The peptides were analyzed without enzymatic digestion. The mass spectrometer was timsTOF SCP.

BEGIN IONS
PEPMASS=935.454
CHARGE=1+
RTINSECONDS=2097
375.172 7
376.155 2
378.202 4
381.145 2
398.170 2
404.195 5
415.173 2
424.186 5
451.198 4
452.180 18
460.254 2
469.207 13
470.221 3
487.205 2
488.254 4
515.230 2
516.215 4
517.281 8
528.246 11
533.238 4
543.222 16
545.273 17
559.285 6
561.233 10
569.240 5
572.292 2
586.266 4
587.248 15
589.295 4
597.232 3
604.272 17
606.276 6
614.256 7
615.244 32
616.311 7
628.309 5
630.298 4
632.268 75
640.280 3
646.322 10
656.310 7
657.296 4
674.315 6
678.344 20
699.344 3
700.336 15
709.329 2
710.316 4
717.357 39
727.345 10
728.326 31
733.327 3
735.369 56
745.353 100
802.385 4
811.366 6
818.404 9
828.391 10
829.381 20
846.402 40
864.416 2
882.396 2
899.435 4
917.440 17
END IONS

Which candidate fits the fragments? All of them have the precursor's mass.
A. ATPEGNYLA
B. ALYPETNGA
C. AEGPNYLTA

The answer is C, AEGPNYLTA. Matching the b and y ions to the spectrum gives 3 for A, 2 for B and 7 for C.

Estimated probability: 99%
Marked peaks:
375.172 → int PNY
378.202 → int YLT
398.170 → int EGPN
451.198 → b5-18
452.180 → b5-17
469.207 → b5
488.254 → int PNYL
589.295 → int PNYLT
604.272 → a6
614.256 → b6-18
615.244 → b6-17
632.268 → b6
678.344 → y6
717.357 → y7-18
727.345 → b7-18
728.326 → b7-17
735.369 → y7
745.353 → b7
818.404 → a8
828.391 → b8-18
829.381 → b8-17
846.402 → b8
864.416 → y8
917.440 → precursor-18